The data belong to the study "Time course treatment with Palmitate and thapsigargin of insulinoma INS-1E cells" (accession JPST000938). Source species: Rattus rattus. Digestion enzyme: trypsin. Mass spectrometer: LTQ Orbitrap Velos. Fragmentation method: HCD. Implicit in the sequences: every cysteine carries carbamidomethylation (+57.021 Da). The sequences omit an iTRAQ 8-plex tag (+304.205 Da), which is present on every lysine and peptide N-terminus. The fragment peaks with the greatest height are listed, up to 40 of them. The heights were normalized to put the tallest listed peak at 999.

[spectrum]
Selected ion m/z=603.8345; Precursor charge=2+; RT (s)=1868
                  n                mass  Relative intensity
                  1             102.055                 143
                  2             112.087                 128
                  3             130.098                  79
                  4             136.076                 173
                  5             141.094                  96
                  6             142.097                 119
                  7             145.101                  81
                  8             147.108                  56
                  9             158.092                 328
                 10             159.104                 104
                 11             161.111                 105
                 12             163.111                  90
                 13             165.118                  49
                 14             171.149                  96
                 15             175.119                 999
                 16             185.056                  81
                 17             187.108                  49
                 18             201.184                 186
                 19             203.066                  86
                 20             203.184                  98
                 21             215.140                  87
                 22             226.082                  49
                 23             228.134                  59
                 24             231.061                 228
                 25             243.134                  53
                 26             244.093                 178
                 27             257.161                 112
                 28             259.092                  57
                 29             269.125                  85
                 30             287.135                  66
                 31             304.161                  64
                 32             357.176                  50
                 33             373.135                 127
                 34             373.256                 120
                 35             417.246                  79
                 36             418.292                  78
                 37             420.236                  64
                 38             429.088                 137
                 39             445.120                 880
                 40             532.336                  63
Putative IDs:
- INEEIER, low, 60%
- LNEELER, very low, 35%
Annotation, assuming the first: 175.12: y1; 304.16: y2; 417.25: y3; 418.29: b1; 532.34: b2; 158.09: y1-NH3; 287.14: y2-NH3; 373.14: internal NEE; 102.06: E immonium; 112.09: R-NH3 immonium